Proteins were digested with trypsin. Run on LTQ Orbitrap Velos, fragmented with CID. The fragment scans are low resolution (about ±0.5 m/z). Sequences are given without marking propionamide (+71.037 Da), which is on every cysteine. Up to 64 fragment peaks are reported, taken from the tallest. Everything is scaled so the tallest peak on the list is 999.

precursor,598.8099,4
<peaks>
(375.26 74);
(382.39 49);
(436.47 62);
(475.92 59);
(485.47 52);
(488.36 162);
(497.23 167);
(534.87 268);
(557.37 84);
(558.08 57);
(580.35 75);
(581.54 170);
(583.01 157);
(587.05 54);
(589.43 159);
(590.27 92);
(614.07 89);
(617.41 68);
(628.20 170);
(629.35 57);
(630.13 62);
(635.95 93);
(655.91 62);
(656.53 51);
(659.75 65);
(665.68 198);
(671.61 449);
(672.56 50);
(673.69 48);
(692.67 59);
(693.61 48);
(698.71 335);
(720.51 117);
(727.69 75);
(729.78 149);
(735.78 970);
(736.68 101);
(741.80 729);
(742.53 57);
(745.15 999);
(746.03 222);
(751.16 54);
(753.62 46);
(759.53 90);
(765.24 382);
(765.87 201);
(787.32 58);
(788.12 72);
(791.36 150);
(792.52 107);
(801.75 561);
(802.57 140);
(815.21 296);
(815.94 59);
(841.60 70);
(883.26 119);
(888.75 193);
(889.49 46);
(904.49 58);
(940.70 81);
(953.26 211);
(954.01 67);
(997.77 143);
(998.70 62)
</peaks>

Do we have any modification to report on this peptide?
Yes - oxidation on M9.

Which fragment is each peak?
m/z 557.37: y9++
m/z 614.07: y10++
m/z 671.61: y11++
m/z 745.15: y12++
m/z 497.23: y12+++
m/z 801.75: y13++
m/z 534.87: y13+++
m/z 883.26: y14++
m/z 940.70: y15++
m/z 997.77: y16++
m/z 665.68: y16+++
m/z 698.71: y17+++
m/z 741.80: y18+++
m/z 765.24: y19+++
m/z 628.20: b6+
m/z 791.36: b7+
m/z 904.49: b8+
m/z 629.35: b6+ isotope

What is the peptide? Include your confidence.
  VAEVNDYLM[+15.9949]DLYIHNKPITK, almost certain, 99%